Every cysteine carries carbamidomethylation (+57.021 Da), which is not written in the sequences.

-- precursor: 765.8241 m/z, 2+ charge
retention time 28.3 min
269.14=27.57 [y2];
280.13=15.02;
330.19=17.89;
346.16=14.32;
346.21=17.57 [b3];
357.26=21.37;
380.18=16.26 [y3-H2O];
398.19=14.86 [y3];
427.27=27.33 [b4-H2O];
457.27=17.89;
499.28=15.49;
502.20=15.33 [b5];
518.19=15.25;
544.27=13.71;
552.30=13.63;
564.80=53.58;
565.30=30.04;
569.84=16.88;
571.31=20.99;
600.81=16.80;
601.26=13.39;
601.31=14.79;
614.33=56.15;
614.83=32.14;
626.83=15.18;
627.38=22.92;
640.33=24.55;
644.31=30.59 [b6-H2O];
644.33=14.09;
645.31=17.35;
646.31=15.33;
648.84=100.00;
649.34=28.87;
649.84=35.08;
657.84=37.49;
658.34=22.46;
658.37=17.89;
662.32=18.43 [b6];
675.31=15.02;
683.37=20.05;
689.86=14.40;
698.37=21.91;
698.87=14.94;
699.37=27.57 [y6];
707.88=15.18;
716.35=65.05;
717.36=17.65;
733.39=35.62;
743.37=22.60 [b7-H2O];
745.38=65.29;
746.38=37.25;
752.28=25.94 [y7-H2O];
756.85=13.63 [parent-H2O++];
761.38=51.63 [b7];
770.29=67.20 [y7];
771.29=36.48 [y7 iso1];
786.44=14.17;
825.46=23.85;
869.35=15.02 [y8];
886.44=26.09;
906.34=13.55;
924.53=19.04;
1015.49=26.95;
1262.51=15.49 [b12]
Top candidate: IMTVGCVAGDEESY
Estimated confidence: 0.99
Elemental formula: C63H99N15O25S2
Calculated monoisotopic mass: 1529.6378 Da
Matched intensity: 27%
Measured neutral mass: 1529.634 Da
Order not fixed by the main ion series: I1-T3, V4-G5, G9-E11, S13-Y14

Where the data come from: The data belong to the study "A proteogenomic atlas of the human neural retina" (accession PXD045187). The biological material was derived from Homo sapiens. Proteogenomic atlas of the healthy human neural retina, combining long-read RNA sequencing, whole-genome sequencing and shotgun proteomics to find novel transcript and protein isoforms. Neural retina from three donors without visual impairment was digested with several proteases to maximise coverage and searched against a custom database of predicted novel open reading frames. Sample conditions: material: neural retina; clinical group: healthy (no visual impairment). Enzyme used for proteolysis: chymotrypsin. The measurements were made on timsTOF Pro 2. Low-resolution MS/MS; allow 0.5 m/z on fragment masses.